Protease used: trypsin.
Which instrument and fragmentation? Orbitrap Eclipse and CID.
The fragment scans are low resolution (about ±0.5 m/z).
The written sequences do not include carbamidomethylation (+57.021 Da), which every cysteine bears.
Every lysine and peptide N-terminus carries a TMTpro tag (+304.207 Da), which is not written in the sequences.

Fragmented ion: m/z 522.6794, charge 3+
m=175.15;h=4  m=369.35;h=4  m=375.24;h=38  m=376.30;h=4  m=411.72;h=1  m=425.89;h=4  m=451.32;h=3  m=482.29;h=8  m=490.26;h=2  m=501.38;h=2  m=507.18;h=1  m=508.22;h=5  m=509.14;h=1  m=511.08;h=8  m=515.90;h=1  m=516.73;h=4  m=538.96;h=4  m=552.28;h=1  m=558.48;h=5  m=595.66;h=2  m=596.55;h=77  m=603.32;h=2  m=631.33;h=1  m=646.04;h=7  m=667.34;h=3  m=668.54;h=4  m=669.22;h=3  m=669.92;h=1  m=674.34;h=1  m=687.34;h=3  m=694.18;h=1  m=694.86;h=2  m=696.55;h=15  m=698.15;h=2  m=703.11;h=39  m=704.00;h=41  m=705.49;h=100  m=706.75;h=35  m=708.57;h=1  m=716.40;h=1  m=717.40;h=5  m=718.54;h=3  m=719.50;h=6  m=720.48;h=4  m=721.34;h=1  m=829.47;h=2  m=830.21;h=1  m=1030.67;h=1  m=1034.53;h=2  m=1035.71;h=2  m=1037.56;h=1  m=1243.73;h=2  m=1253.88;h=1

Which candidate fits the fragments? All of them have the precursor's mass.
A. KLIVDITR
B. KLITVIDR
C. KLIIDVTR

The answer is KLIIDVTR, option C. Looking at matched b and y ions, we get 9 for A, 8 for B and 13 for C.

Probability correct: 99%
Annotation: {"175.15": "y1", "369.35": "b1 2+", "375.24": "y3", "376.30": "y3 iso1", "425.89": "b2 2+", "482.29": "b3 2+", "490.26": "y4", "516.73": "p-H2O 3+", "538.96": "b4 2+", "596.55": "b5 2+", "603.32": "y5", "646.04": "b6 2+", "696.55": "b7 2+", "716.40": "y6", "829.47": "y7"}